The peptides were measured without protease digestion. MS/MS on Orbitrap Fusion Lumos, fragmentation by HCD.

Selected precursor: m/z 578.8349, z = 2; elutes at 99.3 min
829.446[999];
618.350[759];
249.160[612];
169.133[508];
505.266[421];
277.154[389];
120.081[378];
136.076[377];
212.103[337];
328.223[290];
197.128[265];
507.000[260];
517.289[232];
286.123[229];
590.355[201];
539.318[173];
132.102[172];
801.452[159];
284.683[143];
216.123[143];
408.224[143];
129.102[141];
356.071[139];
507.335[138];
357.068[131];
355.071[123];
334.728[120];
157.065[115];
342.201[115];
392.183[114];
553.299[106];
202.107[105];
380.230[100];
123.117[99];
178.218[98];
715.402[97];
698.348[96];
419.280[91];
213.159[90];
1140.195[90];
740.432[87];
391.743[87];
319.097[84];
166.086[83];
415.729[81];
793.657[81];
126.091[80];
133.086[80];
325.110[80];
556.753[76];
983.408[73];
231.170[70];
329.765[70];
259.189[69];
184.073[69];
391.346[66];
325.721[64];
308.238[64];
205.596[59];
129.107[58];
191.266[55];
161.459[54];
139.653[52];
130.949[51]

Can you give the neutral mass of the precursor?
Result 1155.655 Da; calc: (m/z − 1.00728) × 2.

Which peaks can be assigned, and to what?
132.102,y1
136.076,imm Y
213.159,y2-18
231.170,y2
249.160,a2
277.154,b2
328.223,y3
342.201,int(LLD)
408.224,int(PNPV)
505.266,b4
539.318,y5
590.355,a5
618.350,b5
715.402,b6
801.452,a7
829.446,b7

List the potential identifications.
YLLDLPNPVI
Match probability: 0.99